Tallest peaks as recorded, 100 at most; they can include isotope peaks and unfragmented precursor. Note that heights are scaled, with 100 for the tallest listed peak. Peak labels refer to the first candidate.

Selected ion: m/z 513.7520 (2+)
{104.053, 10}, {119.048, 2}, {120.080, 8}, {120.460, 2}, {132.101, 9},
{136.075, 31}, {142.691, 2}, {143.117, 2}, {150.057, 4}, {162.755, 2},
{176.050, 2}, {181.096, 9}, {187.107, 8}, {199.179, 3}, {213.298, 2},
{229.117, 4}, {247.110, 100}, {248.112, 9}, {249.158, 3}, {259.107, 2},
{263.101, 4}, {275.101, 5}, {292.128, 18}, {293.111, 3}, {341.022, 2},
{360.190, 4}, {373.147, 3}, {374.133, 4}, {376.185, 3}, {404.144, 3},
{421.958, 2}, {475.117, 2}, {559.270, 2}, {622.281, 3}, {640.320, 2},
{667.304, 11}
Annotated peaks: y1+ (150.057), y2+ (247.110), y3+ (360.190), b2+ (292.128), b5+ (667.304), b2-NH3+ (275.101), int. DL (229.117), int. FD (263.101), int. FDL (376.185), M immonium (104.053), F immonium (120.080), Y immonium (136.075), y2+ isotope (248.112)
Top candidate: YQFDLLPM
Reliability: very likely, 95%
Chemical formula: C49H71N9O13S
Calculated mass: 1025.4892 Da
Matched intensity: 74%
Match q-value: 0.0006
Precursor neutral mass: 1025.489 Da

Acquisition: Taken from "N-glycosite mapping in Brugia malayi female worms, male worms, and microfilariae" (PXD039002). Source species: Brugia malayi. Sample details: material: whole worms; time: adult female; treatment: PNGase F deglycosylation in 18O water; extract: total tryptic peptides (no enrichment). Digestion: trypsin. Spectra from Q Exactive, fragmentation method HCD.